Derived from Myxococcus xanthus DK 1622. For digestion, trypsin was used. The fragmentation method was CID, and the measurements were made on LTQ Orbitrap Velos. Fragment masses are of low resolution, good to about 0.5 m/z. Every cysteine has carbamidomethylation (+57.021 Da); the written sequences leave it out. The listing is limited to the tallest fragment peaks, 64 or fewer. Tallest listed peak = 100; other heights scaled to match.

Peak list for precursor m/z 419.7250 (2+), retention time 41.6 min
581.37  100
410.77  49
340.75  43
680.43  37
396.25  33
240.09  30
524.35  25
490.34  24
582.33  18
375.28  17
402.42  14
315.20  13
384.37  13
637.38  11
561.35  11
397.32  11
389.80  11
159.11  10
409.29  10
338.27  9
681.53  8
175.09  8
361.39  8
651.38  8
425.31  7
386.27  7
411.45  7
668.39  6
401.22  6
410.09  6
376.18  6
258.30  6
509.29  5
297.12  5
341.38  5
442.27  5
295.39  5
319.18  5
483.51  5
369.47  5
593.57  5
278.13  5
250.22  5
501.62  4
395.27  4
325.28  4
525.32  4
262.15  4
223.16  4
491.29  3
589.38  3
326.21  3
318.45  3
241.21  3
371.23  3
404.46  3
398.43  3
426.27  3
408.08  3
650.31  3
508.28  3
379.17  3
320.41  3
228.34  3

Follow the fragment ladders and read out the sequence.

The precursor appears at m/z 419.7250 with charge 2+; its neutral mass is 837.435 Da.

The y series is read from the C-terminus and starts from water plus a proton (19.018):
y1 175.09: +156.07 = R
y2 338.27: +163.18 = Y
y3 425.31: +87.04 = S
y4 524.35: +99.04 = V
y5 581.37: +57.02 = G
y6 680.43: +99.06 = V
Final y -> MH+: 158.01 = a gap that fits A + S, or G + T (order open)

Beginning at a proton (1.007), read the b ions from the N-terminus:
b2 159.11: +158.10 = a gap that fits A + S, or G + T (order open)
b3 258.30: +99.19 = V
b4 315.20: +56.90 = G

The steps fix <gap 158.10>VGVSYR, where a mass stands for residues that they leave open.

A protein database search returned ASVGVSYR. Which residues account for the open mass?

The gap of 158.10 is AS, calculated 158.069.
Whole peptide: calculated 837.434 Da, measured 837.435.

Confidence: 0.99
Fragment assignments: [(175.09, "y1"), (338.27, "y2"), (425.31, "y3"), (524.35, "y4"), (581.37, "y5"), (680.43, "y6"), (340.75, "y6(2+)"), (384.37, "y7(2+)"), (159.11, "b2"), (258.30, "b3"), (315.20, "b4"), (375.28, "y7-H2O(2+)"), (240.09, "b3-H2O"), (297.12, "b4-H2O"), (396.25, "b5-H2O"), (410.77, "precursor-H2O(2+)"), (397.32, "b5-H2O+i"), (426.27, "y3+i"), (525.32, "y4+i"), (582.33, "y5+i"), (681.53, "y6+i")]